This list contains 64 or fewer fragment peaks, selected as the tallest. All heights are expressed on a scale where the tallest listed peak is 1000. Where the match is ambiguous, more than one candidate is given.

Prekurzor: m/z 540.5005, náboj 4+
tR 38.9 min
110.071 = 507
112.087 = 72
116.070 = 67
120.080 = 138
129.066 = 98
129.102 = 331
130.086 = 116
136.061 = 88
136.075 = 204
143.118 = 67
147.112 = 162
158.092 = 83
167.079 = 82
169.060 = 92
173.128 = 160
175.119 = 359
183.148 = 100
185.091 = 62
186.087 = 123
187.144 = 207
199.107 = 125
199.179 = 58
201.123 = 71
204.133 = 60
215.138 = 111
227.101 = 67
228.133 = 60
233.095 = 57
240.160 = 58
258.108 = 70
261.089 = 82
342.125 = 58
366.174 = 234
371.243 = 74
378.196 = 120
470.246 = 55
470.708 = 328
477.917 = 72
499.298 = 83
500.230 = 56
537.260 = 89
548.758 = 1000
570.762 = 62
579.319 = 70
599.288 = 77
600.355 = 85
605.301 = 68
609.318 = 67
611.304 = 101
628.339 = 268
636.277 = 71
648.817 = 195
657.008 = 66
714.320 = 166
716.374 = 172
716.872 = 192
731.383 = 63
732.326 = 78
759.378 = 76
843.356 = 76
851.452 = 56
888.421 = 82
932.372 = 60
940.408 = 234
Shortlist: {"RTLQEMEMSLPEDEGHTR": "99%"}
Calculated mass: 2157.9783 Da; Mass error: -2.5 ppm; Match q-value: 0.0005; Protein match: Bromodomain-containing protein 7 (BRD7, Q9NPI1); Protein positions: 474-491; Neutral mass: 2157.973 Da; Termini: one end was not made by the enzyme
Ions assigned: 175.119 [y1], 470.246 [y4], 599.288 [y5], 714.320 [y6], 843.356 [y7], 940.408 [y8], 470.708 [y8++], 570.762 [y10++], 371.243 [b3], 499.298 [b4], 628.339 [b5], 759.378 [b6], 888.421 [b7], 158.092 [y1-NH3], 731.383 [a6], 342.125 [internal PED], 110.071 [Imm-H], 112.087 [Imm-R-NH3]

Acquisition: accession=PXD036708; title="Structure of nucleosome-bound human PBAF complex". Organism(s): Homo sapiens. Conditions of this sample: strain: Expi293F; material: purified recombinant PBAF complex bound to acetylated nucleosome; treatment: DSS cross-linking with ADP-BeF3. Enzyme used for proteolysis: trypsin. Spectra from Q Exactive, fragmentation method HCD.